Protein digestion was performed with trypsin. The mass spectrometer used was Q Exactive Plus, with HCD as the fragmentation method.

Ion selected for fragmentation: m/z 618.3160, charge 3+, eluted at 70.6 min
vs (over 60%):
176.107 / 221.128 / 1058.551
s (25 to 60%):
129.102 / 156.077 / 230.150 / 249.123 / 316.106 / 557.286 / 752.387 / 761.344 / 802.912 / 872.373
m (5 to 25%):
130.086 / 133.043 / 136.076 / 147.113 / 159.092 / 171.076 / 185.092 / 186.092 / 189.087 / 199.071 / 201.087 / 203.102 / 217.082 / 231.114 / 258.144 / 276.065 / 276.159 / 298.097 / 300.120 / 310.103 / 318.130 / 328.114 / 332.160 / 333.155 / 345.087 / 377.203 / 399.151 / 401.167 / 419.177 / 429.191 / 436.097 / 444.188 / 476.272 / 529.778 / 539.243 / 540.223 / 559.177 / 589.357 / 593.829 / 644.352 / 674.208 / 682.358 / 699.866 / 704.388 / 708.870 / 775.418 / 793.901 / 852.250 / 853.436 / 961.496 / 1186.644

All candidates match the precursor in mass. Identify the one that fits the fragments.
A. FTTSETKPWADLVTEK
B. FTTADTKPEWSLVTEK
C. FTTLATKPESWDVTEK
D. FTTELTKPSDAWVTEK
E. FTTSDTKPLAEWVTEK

Candidate A, FTTSETKPWADLVTEK.

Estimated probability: 99%
Labelled peaks: 129.102 = y1-18, 130.086 = y1-17, 147.113 = y1, 159.092 = W immonium, 171.076 = internal TS-18, 185.092 = internal TT-18, 189.087 = internal TS, 199.071 = internal SE-18, 203.102 = internal TT, 217.082 = internal SE, 221.128 = a2, 230.150 = internal TK, 231.114 = b2-18, 249.123 = b2, 258.144 = y2-18, 276.159 = y2, 300.120 = internal TSE-18, 318.130 = internal TSE, 332.160 = b3-18, 377.203 = y3, 419.177 = internal TTSE, 476.272 = y4, 529.778 = y9(2+), 589.357 = y5, 593.829 = y10(2+), 644.352 = y11(2+), 682.358 = internal PWADLV, 699.866 = y12-18(2+), 704.388 = y6, 708.870 = y12(2+), 752.387 = y13(2+), 775.418 = y7, 793.901 = y14-18(2+), 802.912 = y14(2+), 853.436 = y15(2+), 961.496 = y8, 1058.551 = y9, 1186.644 = y10